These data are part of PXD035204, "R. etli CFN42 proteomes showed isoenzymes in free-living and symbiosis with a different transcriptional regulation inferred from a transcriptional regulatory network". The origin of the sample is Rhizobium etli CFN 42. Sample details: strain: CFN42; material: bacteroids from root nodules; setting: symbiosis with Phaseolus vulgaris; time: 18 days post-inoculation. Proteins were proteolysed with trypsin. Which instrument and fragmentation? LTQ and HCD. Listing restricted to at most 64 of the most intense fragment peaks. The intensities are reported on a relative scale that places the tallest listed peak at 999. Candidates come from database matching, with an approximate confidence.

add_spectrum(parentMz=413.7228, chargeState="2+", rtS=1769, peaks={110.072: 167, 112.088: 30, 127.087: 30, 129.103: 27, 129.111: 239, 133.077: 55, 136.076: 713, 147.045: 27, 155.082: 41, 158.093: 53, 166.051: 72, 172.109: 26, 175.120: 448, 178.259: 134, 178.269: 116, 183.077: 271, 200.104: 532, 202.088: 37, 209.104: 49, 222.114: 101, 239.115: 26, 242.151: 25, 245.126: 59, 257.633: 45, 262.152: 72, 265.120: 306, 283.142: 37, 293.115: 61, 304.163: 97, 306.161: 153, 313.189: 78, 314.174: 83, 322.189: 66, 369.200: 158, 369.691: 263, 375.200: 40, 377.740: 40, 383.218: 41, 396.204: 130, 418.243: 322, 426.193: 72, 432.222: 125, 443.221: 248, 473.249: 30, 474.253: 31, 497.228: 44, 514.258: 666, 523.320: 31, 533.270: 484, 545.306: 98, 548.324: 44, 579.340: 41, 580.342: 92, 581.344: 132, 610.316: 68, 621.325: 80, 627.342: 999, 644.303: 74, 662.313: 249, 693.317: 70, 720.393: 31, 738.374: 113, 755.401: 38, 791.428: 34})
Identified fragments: [(627.342, "y5"), (514.258, "y4"), (200.104, "b2"), (175.120, "y1"), (183.077, "b2-NH3"), (369.691, "y6-NH3++"), (443.221, "y3"), (110.072, "immonium H"), (306.161, "y2"), (738.374, "y6-NH3"), (314.174, "y5++"), (313.189, "b3"), (426.193, "y3-NH3"), (610.316, "y5-NH3"), (322.189, "int(LAH)"), (158.093, "y1-NH3"), (209.104, "int(AH)"), (257.633, "y4++"), (497.228, "y4-NH3"), (755.401, "y6"), (112.088, "immonium R-NH3"), (172.109, "a2"), (242.151, "int(QL)")]
Proposed peptide: AQLAHMR - confident
PTMs: none
Calculated mass: 825.4279 Da
Share of listed intensity explained: 50%
Cleavages seen: 6 of 6
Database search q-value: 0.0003
Protein: Hypothetical conserved protein (RHE_PF00106, Q2JZI7)
Position in protein: 632-638
Protein's organism: Rhizobium etli
Observed mass: 825.431 Da